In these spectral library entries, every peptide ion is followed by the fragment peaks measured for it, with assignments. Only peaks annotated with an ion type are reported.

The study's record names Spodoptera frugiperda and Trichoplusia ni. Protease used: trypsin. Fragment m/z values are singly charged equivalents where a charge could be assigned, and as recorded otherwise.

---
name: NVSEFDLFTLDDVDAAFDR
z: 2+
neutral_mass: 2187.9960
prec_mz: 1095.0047
mz: [120.081, 158.092, 175.119, 186.124, 189.088, 197.092, 199.071, 201.123, 214.119, 217.082, 229.118, 261.159, 263.102, 273.119, 283.140, 290.146, 301.151, 364.149, 374.134, 376.186, 392.145, 412.180, 420.189, 430.194, 437.214, 479.178, 491.221, 508.252, 579.289, 692.293, 694.315, 788.354, 793.384, 805.372, 908.411, 1023.437, 1136.523, 1237.569, 1366.632, 1384.638, 1497.721, 1612.748, 1759.818]
intensity: [27, 4, 69, 100, 8, 7, 5, 9, 78, 42, 12, 5, 12, 6, 16, 10, 11, 11, 7, 15, 8, 18, 5, 6, 14, 28, 5, 16, 95, 7, 22, 6, 45, 5, 51, 51, 43, 96, 12, 75, 31, 26, 15]
label: ["immonium F", "y1-NH3", "y1", "a2", "int SE-CO", "b2-NH3", "int SE-H2O", "int DL-CO", "b2", "int SE", "int DL", "int LF", "int FD", "y2-NH3", "b3-H2O", "y2", "b3", "int SEF", "int EFD-H2O", "int FDL", "int EFD", "b4-H2O", "y3-NH3", "b4", "y3", "int SEFD", "y4-NH3", "y4", "y5", "b6", "y6", "b7-NH3", "y7", "b7", "y8", "y9", "y10", "y11", "y12-H2O", "y12", "y13", "y14", "y15"]
Assignment confidence: 99%

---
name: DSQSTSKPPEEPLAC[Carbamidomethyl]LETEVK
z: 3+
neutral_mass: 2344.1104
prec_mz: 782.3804
mz: [129.102, 130.086, 133.043, 147.113, 175.071, 185.056, 203.067, 246.181, 282.181, 313.114, 324.155, 331.124, 453.199, 476.272, 605.318, 718.398, 878.427, 949.465, 1062.558, 1159.604, 1514.739, 1611.794]
intensity: [78, 16, 7, 29, 21, 16, 17, 20, 9, 26, 11, 8, 30, 18, 15, 15, 32, 54, 15, 58, 17, 100]
label: ["y1-H2O", "y1-NH3", "immonium C(cam)", "y1", "a2", "b2-H2O", "b2", "y2", "int PLA", "b3-H2O", "int PPE", "b3", "int PPEE", "y4", "y5", "y6", "y7", "y8", "y9", "y10", "y13", "y14"]
Assignment confidence: 99%

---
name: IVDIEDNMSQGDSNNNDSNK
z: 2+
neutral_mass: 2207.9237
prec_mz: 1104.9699
mz: [129.102, 130.086, 147.113, 185.165, 201.123, 202.082, 213.160, 215.102, 215.139, 229.118, 230.077, 243.133, 244.129, 261.156, 328.187, 341.108, 348.188, 358.161, 359.120, 361.117, 413.276, 441.270, 457.230, 463.215, 490.159, 570.312, 577.259, 674.276, 685.335, 691.301, 788.312, 805.342, 875.351, 892.376, 930.428, 1007.401, 1046.415, 1047.399, 1064.423, 1175.457, 1192.480, 1261.495, 1279.514, 1410.560, 1524.599, 1639.633, 1751.638, 1768.662]
intensity: [13, 5, 8, 42, 35, 3, 28, 4, 4, 16, 8, 7, 4, 9, 100, 6, 20, 16, 9, 5, 13, 6, 9, 15, 4, 3, 15, 5, 3, 16, 5, 8, 6, 31, 4, 7, 3, 7, 39, 16, 7, 8, 29, 6, 7, 7, 4, 3]
label: ["y1-H2O", "y1-NH3", "y1", "a2", "int DI-CO", "int SN", "b2", "int VD", "int IE-CO", "int DI", "int DN", "int IE", "y2-NH3", "y2", "b3", "int EDN-H2O", "y3", "int DIE", "int EDN", "int DNM", "a4", "b4", "int VDIE", "y4", "int EDNM", "b5", "y5", "y6-NH3", "b6", "y6", "y7-NH3", "y7", "y8-NH3", "y8", "b8", "y9", "y10-H2O", "y10-NH3", "y10", "y11-NH3", "y11", "y12-H2O", "y12", "y13", "y14", "y15", "y16-NH3", "y16"]
Assignment confidence: 99%